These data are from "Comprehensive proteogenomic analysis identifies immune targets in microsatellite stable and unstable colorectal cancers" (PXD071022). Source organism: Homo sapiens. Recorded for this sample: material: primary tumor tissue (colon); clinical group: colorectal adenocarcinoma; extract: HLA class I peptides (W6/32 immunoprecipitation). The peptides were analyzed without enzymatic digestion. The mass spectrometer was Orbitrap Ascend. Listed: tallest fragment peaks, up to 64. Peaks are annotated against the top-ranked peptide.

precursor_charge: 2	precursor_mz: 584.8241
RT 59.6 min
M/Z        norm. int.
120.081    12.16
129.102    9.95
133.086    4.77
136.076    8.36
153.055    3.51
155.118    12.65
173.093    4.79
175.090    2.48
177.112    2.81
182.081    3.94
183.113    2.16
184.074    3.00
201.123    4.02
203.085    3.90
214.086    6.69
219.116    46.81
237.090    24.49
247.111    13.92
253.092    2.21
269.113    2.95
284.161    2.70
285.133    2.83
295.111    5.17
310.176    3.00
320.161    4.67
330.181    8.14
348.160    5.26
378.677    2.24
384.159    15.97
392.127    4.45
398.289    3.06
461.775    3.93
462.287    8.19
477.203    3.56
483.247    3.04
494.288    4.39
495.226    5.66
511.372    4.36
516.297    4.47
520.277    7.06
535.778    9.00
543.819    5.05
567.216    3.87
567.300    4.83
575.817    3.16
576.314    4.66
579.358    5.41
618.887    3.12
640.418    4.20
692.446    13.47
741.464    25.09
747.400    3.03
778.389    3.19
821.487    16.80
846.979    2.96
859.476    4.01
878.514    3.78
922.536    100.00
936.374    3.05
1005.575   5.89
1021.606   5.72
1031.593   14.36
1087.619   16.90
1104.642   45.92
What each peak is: 182.081 is y1, 310.176 is y2, 579.358 is y4, 692.446 is y5, 821.487 is y6, 922.536 is y7, 461.775 is y7^2, 1021.606 is y8, 247.111 is b2, 348.160 is b3, 477.203 is b4, 859.476 is b7, 494.288 is b8^2, 183.113 is b2-CH4SO, 284.161 is b3-CH4SO, 219.116 is a2, 320.161 is a3, 575.817 is precursor-H2O^2, 576.314 is precursor-NH3^2, 201.123 is internal-VT, 398.289 is internal-RLK, 511.372 is internal-IRLK, 136.076 is imm(Y)
Best match: M(ox)VTEIRLKY, near certain
Modifications: oxidation on M1
Calculated mass: 1167.6322 Da
Error: +1.3 ppm
Backbone bonds with an ion: 7 of 8
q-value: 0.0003
Species: Homo sapiens
Neutral mass: 1167.634 Da
Residues whose order the peaks leave open: R6-L7